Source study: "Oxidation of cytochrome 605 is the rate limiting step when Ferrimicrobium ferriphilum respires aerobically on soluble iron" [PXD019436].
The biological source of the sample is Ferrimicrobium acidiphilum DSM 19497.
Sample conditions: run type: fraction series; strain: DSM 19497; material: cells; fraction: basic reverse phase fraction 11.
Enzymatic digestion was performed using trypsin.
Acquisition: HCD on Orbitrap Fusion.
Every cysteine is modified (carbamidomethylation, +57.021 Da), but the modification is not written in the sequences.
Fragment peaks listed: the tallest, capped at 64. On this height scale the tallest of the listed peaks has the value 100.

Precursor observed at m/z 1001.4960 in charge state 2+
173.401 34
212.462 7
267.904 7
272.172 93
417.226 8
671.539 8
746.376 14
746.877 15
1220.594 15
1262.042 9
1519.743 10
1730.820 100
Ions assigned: 272.17 y2 +PR | 746.38 y13²⁺ | 1730.82 b16 | 746.88 y13²⁺ M+1
Peptide: ALNPDLRPGSYLACSDPR
P(correct): 0.60
Also possible: none
Observed mass: 2000.977 Da